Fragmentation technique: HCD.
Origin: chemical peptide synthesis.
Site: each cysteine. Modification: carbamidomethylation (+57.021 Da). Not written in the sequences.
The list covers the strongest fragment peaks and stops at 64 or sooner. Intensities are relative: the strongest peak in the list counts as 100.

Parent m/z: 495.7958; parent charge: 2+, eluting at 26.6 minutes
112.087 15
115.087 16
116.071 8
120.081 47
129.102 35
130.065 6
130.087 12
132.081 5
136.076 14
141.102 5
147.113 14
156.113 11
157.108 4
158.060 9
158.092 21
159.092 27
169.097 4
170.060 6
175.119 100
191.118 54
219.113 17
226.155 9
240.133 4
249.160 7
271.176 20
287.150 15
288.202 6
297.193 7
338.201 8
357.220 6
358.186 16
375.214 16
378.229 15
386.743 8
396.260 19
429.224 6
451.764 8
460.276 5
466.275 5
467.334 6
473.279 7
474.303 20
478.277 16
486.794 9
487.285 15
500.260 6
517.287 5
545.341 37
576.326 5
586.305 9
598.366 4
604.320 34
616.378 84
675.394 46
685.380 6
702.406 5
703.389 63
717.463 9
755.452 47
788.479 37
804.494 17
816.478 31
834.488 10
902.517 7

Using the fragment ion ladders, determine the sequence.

For precursor m/z 495.7958 and charge 2+: neutral mass 989.577 Da.

Stepping through the y ions from the C-terminus, beginning from water plus a proton (19.018):
y1 175.119: +156.101 = R
y2 288.202: +113.083 = L/I
y4 474.303: +186.101 = maybe S + V; order not shown
y5 545.341: +71.038 = A
y6 616.378: +71.037 = A
Last y ion to whole peptide (MH+): 374.21 = unidentified residues

b series | from N-terminus | start H+ (1.007):
b2 219.113: +218.106 = maybe A + F; order not shown
b3 375.214: +156.101 = R
b5 517.287: +142.073 = perhaps A + A
b6 604.320: +87.033 = S
b7 703.389: +99.069 = V
b8 816.478: +113.089 = L/I
From the final b ion to the full peptide (MH+, water subtracted): 156.10 = R

These singly charged ions give only part of the sequence: {218.106}RAASVLR. Mass does not tell L from I, so L stands for either.

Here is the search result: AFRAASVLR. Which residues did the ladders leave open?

218.106: AF, 218.106 by calculation
The peptide's calculated mass is 989.577 Da.

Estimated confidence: 0.99
Peaks accounted for:
112.087 R-NH3 immonium
120.081 F immonium
157.108 y1-H2O+
158.092 y1-NH3+
175.119 y1+
191.118 a2+
219.113 b2+
271.176 y2-NH3+
288.202 y2+
358.186 b3-NH3+
375.214 b3+
378.229 y7-NH3++
386.743 y7++
429.224 b4-NH3+
451.764 y8-NH3++
460.276 y8++
474.303 y4+
486.794 precursor-H2O++
487.285 precursor-NH3++
500.260 b5-NH3+
517.287 b5+
545.341 y5+
576.326 a6+
586.305 b6-H2O+
598.366 y6-H2O+
604.320 b6+
616.378 y6+
675.394 a7+
685.380 b7-H2O+
703.389 b7+
755.452 y7-NH3+
788.479 a8+
816.478 b8+
902.517 y8-NH3+